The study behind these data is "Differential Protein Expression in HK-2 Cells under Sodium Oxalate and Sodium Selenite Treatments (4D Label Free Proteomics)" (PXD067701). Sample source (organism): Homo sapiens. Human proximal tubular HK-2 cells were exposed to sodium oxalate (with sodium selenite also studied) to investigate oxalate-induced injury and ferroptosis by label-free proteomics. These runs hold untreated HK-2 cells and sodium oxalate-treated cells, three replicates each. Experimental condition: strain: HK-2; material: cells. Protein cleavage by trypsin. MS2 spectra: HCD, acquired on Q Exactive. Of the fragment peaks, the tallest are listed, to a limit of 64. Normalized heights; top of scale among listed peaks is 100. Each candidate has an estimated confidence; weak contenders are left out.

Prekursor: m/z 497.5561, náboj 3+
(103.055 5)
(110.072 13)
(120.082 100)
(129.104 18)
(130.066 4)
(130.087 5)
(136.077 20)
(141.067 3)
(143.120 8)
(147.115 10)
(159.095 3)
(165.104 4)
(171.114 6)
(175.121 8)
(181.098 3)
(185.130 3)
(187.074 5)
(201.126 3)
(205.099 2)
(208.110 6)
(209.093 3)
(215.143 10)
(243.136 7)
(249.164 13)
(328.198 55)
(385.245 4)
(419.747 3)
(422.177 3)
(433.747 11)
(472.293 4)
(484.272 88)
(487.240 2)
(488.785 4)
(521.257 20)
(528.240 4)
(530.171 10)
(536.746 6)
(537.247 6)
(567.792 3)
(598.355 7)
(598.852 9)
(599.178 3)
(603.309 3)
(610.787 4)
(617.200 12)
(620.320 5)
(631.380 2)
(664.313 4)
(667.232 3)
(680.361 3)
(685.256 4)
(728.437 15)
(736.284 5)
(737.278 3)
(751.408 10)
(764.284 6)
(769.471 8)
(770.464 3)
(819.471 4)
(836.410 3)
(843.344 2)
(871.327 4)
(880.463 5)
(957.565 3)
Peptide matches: {"DESHSEWVSC(cam)VR": 0.40, "anything else": 0.60}
Precursor neutral mass: 1489.646 Da
Marked peaks:
| m/z | ion |
|---|---|
| 521.257 | y4 |
| 110.072 | immonium H |
| 175.121 | y1 |
| 620.320 | y5 |
| 871.327 | b7 |
| 667.232 | b6-H2O |